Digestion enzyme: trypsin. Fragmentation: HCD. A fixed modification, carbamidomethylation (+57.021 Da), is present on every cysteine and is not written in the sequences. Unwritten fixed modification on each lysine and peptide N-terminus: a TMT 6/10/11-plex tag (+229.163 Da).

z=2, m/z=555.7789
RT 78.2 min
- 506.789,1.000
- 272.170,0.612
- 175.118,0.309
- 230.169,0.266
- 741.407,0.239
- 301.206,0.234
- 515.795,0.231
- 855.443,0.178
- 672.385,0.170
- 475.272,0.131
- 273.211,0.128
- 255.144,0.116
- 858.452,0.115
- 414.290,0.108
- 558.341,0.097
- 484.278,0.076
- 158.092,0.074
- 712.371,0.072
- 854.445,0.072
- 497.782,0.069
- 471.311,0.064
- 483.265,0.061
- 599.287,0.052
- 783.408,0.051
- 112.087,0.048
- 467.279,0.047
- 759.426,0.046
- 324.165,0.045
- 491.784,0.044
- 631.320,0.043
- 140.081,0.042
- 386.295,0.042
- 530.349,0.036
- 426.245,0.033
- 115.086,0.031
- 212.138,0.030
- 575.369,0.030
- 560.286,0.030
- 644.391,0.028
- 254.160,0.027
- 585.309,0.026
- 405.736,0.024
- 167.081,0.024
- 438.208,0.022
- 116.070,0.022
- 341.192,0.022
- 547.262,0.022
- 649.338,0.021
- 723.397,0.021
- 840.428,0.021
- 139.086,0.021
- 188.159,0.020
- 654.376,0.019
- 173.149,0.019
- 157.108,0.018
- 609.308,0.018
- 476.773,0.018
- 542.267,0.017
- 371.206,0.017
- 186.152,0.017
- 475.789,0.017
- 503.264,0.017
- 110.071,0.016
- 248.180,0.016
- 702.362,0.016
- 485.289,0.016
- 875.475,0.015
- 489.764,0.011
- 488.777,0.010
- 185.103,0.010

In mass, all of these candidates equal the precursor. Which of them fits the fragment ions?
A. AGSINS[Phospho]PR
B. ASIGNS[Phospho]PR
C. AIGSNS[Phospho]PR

(C)

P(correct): 0.99
Peak labels:
112.087: imm(R-NH3)
157.108: y1-H2O+
158.092: y1-NH3+
175.118: y1+
230.169: tag ion
254.160: y2-H2O+
255.144: y2-NH3+
272.170: y2+
273.211: a1+
301.206: b1+
341.192: y3-H3PO4+
386.295: a2+
414.290: b2+
471.311: b3+
506.789: precursor-H3PO4++
530.349: a4+
542.267: y5-H3PO4+
547.262: precursor-NH3++
558.341: b4+
599.287: y6-H3PO4+
644.391: a5+
654.376: b5-H2O+
672.385: b5+
712.371: y7-H3PO4+
741.407: b6-H3PO4+